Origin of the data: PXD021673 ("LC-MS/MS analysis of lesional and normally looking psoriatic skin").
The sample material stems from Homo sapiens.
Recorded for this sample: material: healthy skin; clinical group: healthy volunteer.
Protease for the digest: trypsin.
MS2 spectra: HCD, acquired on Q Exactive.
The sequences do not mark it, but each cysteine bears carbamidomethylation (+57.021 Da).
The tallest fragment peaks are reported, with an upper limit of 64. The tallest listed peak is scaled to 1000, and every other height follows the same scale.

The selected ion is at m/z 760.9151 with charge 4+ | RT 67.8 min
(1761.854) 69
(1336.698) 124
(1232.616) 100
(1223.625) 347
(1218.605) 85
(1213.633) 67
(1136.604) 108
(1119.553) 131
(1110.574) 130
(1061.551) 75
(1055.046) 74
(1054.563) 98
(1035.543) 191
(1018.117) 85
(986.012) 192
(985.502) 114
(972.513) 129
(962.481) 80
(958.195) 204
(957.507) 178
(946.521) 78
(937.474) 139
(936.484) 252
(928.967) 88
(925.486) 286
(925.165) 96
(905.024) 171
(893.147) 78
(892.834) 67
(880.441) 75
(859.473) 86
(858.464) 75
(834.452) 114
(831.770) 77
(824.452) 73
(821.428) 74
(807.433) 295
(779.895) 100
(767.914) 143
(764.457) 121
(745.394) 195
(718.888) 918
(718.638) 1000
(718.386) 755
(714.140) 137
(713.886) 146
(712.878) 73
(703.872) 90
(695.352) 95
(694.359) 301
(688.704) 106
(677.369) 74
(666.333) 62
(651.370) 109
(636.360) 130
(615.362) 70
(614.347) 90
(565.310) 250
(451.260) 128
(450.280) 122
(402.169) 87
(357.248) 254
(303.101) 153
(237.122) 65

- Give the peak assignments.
  y3: 450.280
y4: 565.310
internal PPTLLE: 651.370
y5: 694.359
y24 4+: 718.386
y24 4+ isotope: 718.638
y24 4+ 2nd isotope: 718.888
b20 3+: 745.394
y6: 807.433
y20 3+: 821.428
y23 3+: 925.165
y15 2+: 928.967
y7: 936.484
y24 3+: 957.507
y16 2+: 985.502
y16 2+ isotope: 986.012
y8: 1035.543
y18 2+: 1110.574
y9-NH3: 1119.553
y9: 1136.604
y10: 1223.625
y11: 1336.698

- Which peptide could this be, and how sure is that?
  {"GLPPTLLELHLDYNKISTVELEDFKR": "very strong"}